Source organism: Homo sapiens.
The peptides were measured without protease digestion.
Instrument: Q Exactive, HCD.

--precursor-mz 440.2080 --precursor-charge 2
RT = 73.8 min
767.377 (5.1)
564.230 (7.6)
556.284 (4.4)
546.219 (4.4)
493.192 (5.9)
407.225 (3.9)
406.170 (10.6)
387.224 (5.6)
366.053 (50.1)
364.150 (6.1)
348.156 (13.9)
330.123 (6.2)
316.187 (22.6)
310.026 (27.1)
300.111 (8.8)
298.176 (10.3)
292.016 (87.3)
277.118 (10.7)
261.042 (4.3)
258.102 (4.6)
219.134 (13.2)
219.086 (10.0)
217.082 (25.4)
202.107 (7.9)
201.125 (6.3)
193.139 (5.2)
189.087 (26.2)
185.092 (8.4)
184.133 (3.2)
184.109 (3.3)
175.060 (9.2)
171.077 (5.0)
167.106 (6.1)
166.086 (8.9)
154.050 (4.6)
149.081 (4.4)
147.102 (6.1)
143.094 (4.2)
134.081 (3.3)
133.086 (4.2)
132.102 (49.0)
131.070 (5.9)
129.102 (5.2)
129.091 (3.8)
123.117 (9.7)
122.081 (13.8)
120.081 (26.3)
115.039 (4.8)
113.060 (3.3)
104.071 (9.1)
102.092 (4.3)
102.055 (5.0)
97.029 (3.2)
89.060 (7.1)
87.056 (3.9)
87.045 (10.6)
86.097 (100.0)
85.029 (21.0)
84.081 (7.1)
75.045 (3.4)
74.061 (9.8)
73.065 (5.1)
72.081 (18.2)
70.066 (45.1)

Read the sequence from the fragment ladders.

The neutral mass calculated from the precursor m/z 440.2080 and charge 2+ is 878.401 Da.

Start at 19.018 (water plus a proton) and follow the y series from the C-terminus:
y1 132.102: +113.084 = L/I
y2 219.134: +87.032 = S
y3 316.187: +97.053 = P
y4 387.224: +71.037 = A
The whole peptide (MH+) lies 492.18 above the last y ion, matching residues not identified by this step

b-ion series, N-terminus onward, starting at 1.007 (a proton):
b2 217.082: +216.075 = possibly C + L/I, or D + T, or E + S (order not shown)
b3 364.150: +147.068 = F
b4 493.192: +129.042 = E
b5 564.230: +71.038 = A
Spacing between the final b ion and MH+ minus water: 297.17 = residues not identified by this step

From these steps alone: (216.075 Da)FEAPSL. L stands for leucine or isoleucine, which have the same mass.

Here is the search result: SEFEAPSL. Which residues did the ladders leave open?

SE accounts for the 216.075 gap (calc. 216.075).
Peptide mass: 878.402 Da (calculated).

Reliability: almost certain, 99%
Explained peaks: 70.066 -> imm P; 86.097 -> imm L/I; 102.055 -> imm E; 120.081 -> imm F; 132.102 -> y1; 185.092 -> internal PS; 189.087 -> a2; 201.125 -> y2-18; 217.082 -> b2; 219.134 -> y2; 277.118 -> internal EF; 298.176 -> y3-18; 316.187 -> y3; 348.156 -> internal FEA; 364.150 -> b3; 387.224 -> y4; 493.192 -> b4; 546.219 -> b5-18; 564.230 -> b5